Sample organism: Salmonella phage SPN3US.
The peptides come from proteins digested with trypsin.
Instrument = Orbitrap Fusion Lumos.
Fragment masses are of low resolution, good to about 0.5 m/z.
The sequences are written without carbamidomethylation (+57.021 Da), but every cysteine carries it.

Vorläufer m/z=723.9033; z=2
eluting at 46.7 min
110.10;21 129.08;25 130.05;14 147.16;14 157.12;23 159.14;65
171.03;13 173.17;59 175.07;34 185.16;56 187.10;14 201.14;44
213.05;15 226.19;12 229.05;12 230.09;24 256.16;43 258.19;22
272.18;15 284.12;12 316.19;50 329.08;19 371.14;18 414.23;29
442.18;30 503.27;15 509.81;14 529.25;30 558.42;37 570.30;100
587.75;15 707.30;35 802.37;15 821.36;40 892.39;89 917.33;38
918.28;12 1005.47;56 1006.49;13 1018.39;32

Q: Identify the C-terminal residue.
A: R = arginine.

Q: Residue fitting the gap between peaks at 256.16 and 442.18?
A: The distance between the peaks is 186.02, which fits the residue mass of tryptophan (W), 186.08.

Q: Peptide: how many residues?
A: The peptide is 13 residues long.

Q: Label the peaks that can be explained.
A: imm H = 110.10, a2 = 157.12, imm W = 159.14, y1 = 175.07, b2 = 185.16, y2-NH3 = 229.05, b3 = 256.16, a4 = 414.23, b4 = 442.18, y9^2+ = 503.27, y5 = 570.30, y6 = 707.30, y7 = 821.36, y8 = 892.39, y9 = 1005.47, y9 13C = 1006.49

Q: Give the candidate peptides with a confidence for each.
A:
* IAAWLANHPQVAR | 99%

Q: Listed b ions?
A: b2, b3 and b4.

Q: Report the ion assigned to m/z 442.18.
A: The ion b4 gives the peak at m/z 442.18; it corresponds to the first 4 residues (IAAW), charge 1+.